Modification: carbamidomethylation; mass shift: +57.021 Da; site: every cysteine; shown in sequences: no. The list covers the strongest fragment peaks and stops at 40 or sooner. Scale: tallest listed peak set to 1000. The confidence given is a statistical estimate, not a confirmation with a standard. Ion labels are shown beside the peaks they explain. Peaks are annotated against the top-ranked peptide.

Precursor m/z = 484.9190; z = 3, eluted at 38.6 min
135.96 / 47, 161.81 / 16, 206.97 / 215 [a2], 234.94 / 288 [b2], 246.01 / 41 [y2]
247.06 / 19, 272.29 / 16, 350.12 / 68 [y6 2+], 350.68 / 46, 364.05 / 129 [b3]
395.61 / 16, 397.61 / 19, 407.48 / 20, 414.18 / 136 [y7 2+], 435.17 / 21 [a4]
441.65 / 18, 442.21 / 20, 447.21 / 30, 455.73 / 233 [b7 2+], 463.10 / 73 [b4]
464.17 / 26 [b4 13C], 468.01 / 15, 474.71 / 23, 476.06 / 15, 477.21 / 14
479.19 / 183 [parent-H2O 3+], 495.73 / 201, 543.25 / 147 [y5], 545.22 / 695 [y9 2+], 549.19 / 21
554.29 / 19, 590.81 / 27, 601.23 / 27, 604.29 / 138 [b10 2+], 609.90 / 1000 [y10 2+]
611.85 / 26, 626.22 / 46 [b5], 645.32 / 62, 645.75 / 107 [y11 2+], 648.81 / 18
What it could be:
1. YAEVYQRPAEAR [99%]
Modifications: none
Formula: C64H97N19O20
Monoisotopic mass: 1451.7157 Da
Explained intensity: 83%
Bonds covered: 8 of 11
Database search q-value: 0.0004
Protein: sulfate adenylyltransferase (dsmv_0589, S7UPF0)
Stretches of unproven order: P8-E10, A11-R12

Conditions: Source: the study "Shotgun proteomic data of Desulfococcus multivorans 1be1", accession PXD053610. This one is from Desulfococcus multivorans DSM 2059. The sample: strain: 1be1 (DSM 2059); material: cells; extract: whole-cell lysate, tryptic digest (soluble proteins, shotgun). The proteins were cleaved with trypsin. Run on Bruker Daltonics amaZon series. The fragment scans are low resolution (about ±0.5 m/z).